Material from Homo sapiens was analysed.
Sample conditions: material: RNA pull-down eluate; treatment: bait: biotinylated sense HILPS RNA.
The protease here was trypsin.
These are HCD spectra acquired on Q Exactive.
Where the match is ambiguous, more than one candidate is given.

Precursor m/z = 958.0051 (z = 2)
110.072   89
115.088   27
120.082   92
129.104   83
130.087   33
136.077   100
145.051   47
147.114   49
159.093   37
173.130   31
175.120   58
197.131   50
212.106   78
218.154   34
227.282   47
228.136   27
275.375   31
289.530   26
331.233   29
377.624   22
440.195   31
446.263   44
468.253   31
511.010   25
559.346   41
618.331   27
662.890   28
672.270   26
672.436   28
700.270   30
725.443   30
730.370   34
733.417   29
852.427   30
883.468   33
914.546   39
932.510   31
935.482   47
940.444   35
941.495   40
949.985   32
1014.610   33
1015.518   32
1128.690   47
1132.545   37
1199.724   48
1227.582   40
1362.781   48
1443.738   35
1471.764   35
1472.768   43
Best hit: PNNNNYANVELILDIAK
Estimated confidence: 99%
Mass error: +5.7 ppm; Explained intensity: 30%; Bonds covered: 9 of 16; Observed mass: 1913.996 Da; Cleavage: one end was not made by the enzyme
Ions assigned:
| m/z | ion |
|---|---|
| 129.104 | y1-H2O |
| 130.087 | y1-NH3 |
| 136.077 | Imm-Y |
| 147.114 | y1 |
| 212.106 | b2 |
| 218.154 | y2 |
| 331.233 | y3 |
| 440.195 | b4 |
| 446.263 | y4 |
| 559.346 | y5 |
| 672.436 | y6 |
| 700.270 | b6-NH3 |
| 914.546 | y8 |